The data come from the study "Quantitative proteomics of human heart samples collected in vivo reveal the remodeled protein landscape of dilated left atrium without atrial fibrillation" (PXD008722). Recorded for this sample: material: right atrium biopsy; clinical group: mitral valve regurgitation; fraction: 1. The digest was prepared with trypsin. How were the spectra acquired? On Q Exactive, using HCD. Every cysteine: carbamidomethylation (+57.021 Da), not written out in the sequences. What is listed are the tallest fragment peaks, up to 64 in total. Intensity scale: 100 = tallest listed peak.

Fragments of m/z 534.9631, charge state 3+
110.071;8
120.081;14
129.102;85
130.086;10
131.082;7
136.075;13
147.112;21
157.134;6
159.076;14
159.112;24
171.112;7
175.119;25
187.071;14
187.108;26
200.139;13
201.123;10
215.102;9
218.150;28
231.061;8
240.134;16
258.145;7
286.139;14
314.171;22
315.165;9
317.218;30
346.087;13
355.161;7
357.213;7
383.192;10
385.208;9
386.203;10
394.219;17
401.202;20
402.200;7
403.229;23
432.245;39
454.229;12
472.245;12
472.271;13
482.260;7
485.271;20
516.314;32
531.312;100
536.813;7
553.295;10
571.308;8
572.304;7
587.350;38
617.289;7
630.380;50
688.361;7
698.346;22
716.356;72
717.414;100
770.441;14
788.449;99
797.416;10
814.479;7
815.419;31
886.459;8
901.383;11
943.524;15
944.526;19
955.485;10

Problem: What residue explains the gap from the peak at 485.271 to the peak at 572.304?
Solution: The gap comes to 87.033. The residue that fits is serine (S), residue mass 87.032.

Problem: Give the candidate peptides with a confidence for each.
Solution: AKDAVSSGVASVVDVAK
Match confidence: 0.99

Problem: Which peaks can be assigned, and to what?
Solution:
147.112: y1 +K
218.150: y2 +A
317.218: y3 +V
159.112: y3^2+
432.245: y4 +D
531.312: y5 +V
630.380: y6 +V
717.414: y7 +S
788.449: y8 +A
200.139: b2 +AK
315.165: b3 +D
386.203: b4 +A
485.271: b5 +V
572.304: b6 +S
716.356: b8 +SG
815.419: b9 +V
886.459: b10 +A
129.102: y1-18
130.086: y1-17
201.123: y2-17
770.441: y8-18
698.346: b8-18
797.416: b9-18
955.485: b11-18
688.361: a8
131.082: AS-28 internal
159.076: AS internal
171.112: AV internal
187.071: DA internal
187.108: VS internal
215.102: VD internal
240.134: AVS-18 internal
258.145: AVS internal
286.139: DAV internal
314.171: VVD internal
357.213: VASV internal
385.208: VDVA internal
401.202: SVVD internal

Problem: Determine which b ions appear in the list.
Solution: b2, b3, b4, b5, b6, b8, b9 and b10.

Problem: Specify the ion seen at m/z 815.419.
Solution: Ion b9 is the peak at m/z 815.419: the first 9 residues (AKDAVSSGV), charge 1+.